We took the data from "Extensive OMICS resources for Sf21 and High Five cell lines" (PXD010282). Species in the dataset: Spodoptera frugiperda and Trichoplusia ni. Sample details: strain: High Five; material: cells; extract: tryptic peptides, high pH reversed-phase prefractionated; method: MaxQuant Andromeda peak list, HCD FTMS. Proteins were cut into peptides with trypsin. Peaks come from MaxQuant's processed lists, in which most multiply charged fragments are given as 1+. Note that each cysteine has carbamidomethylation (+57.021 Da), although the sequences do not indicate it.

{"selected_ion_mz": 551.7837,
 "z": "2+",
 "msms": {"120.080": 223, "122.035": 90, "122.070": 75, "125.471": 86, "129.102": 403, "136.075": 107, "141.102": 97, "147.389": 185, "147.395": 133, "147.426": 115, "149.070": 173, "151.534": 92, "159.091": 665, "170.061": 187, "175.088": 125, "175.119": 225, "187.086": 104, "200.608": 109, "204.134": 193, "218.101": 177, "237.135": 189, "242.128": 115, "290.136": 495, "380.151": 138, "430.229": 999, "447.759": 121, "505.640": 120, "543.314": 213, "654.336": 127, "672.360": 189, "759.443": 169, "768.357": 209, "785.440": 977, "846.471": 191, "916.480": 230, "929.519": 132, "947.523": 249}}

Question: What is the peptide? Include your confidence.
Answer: WMLELPEGK
Probability correct: 99%

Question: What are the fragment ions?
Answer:
129.102 → y1-H2O
159.091 → imm(W)
204.134 → y2
430.229 → y4
543.314 → y5
672.360 → y6
785.440 → y7
916.480 → y8

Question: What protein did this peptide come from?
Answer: Phosphatidate cytidylyltransferase, mitochondrial (SFRICE_004177, A0A2H1WXJ5, Spodoptera frugiperda), residues 798 to 806 (shared; other genes: 2).

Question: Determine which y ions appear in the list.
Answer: y2, y4, y5, y6, y7 and y8.

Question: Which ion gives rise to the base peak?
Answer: The signal at m/z 430.229 corresponds to y4, namely the last 4 residues (PEGK), charge 1+.